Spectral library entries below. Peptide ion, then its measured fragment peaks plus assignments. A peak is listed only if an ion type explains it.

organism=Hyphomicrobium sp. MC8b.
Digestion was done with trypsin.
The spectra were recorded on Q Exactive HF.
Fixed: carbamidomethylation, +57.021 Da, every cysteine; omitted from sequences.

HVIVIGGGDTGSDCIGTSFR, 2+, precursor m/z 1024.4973
1811.8773 ... 39 <y18> / 1698.7814 ... 24 <y17> / 1599.7159 ... 35 <y16>
1486.6207 ... 65 <y15> / 1429.5927 ... 15 <y14> / 1200.5242 ... 40 <y11>
1099.4752 ... 5 <y10> / 840.4017 ... 37 <y7> / 567.2834 ... 5 <y5>
562.3696 ... 4 <b5> / 449.2890 ... 42 <b4> / 421.2908 ... 13 <a4>
350.2185 ... 69 <b3> / 332.2079 ... 71 <b3-H2O> / 237.1344 ... 97 <b2>
209.1393 ... 100 <a2> / 175.1200 ... 10 <y1>
Conf.: confident